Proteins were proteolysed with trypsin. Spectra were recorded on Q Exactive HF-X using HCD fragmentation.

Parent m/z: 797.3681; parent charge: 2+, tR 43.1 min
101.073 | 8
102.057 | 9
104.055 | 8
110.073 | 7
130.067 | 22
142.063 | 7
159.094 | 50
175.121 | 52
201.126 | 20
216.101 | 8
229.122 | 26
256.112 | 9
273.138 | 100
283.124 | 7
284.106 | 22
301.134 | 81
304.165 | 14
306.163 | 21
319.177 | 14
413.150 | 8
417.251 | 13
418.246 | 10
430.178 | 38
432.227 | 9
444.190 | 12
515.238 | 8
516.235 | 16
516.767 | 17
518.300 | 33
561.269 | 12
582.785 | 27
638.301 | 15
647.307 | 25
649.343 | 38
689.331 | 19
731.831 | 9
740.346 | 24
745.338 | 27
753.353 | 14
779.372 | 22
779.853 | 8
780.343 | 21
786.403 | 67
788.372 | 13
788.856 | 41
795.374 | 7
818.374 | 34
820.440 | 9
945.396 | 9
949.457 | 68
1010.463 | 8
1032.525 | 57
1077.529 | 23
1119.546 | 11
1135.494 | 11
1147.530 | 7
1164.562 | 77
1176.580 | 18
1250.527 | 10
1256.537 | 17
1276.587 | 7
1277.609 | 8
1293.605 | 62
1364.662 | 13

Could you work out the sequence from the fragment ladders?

For precursor m/z 797.3681 and charge 2+: neutral mass 1592.722 Da.

y ladder from the C-terminus, baseline water + proton = 19.018:
y1 175.121: +156.103 = R
y2 304.165: +129.044 = E
y3 417.251: +113.086 = L/I
y4 518.300: +101.049 = T
y5 649.343: +131.043 = M
y6 786.403: +137.060 = H
y8 1077.529: +291.126 = a gap (could be Q + Y, in either order)
y9 1164.562: +87.033 = S
y10 1293.605: +129.043 = E
Remaining mass between the last y ion and MH+: 300.12 = a gap (could be H + Y, or N + W, in either order)

b series | from N-terminus | start H+ (1.007):
b2 301.134: +300.127 = a gap (could be H + Y, or N + W, in either order)
b3 430.178: +129.044 = E
b(n) 945.396: +515.218 = a gap of unknown composition

These steps get as far as [gap 300.127]ES[gap 291.126]HMTLER, leaving the gaps open. Any L could be I.

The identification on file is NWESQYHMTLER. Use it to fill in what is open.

NW accounts for the 300.127 gap (calc. 300.122).
QY accounts for the 291.126 gap (calc. 291.122).
The whole peptide comes to 1592.704 Da, against 1592.722 measured.

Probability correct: 0.99
Interpreted peaks: 101.07 imm(Q) | 102.06 imm(E) | 104.06 imm(M) | 110.07 imm(H) | 159.09 imm(W) | 175.12 y1+ | 216.10 internal SQ | 273.14 a2+ | 283.12 b2-H2O+ | 284.11 b2-NH3+ | 301.13 b2+ | 304.17 y2+ | 413.15 b3-NH3+ | 417.25 y3+ | 430.18 b3+ | 518.30 y4+ | 582.79 y9++ | 638.30 y10-H2O++ | 647.31 y10++ | 649.34 y5+ | 731.83 y11-NH3++ | 740.35 y11++ | 786.40 y6+ | 788.37 prec-H2O++ | 788.86 prec-NH3++ | 945.40 b7+ | 1077.53 y8+ | 1147.53 y9-NH3+ | 1164.56 y9+ | 1276.59 y10-NH3+ | 1293.61 y10+
Likely also present: IGETHEGASQMDWMEQEQER, 3+, precursor 797.68. Ions: 432.23 y3+ | 561.27 y4+ | 689.33 y5+ | 795.37 b8+ | 818.37 y6+ | 1010.46 b10+ | 1135.49 y8+ | 1250.53 y9+ | 1256.54 b12+